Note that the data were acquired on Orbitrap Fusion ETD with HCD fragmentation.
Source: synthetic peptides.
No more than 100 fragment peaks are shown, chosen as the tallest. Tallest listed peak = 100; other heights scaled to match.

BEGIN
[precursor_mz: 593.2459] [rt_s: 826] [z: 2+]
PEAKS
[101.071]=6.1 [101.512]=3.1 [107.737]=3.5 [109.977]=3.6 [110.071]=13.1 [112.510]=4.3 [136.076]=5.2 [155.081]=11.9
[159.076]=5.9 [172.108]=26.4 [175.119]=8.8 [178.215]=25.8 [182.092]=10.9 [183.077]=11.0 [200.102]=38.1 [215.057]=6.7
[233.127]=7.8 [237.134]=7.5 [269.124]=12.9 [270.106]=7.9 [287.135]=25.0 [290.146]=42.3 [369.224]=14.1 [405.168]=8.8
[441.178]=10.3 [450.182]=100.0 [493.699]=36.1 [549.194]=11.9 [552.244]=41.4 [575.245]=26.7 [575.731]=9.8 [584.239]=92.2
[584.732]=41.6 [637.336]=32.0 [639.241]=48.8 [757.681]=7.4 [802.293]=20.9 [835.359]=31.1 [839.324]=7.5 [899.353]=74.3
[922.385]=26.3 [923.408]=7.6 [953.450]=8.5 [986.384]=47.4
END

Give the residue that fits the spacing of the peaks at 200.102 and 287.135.
They sit 87.033 apart, and that matches serine (S) (residue mass 87.032).

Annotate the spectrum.
175.119 = y1 +R; 290.146 = y2 +D; 405.168 = y3 +D; 639.241 = y5 +SM(ox); 802.293 = y6 +Y; 899.353 = y7 +P; 450.182 = y7++; 986.384 = y8 +S; 493.699 = y8++; 200.102 = b2 +QA; 287.135 = b3 +S; 575.245 = y5-CH4SO; 835.359 = y7-CH4SO; 441.178 = y7-H2O++; 922.385 = y8-CH4SO; 182.092 = b2-H2O; 183.077 = b2-NH3; 269.124 = b3-H2O; 270.106 = b3-NH3; 101.071 = a1; 172.108 = a2; 584.239 = p-H2O++; 584.732 = p-NH3++; 159.076 = int. AS; 136.076 = Imm-Y

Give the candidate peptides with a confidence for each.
{"QASPYSM(ox)DDR": "near certain, 99%"}

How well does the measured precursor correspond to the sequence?
Since the calculated m/z is 593.2457, the error works out to +0.4 ppm.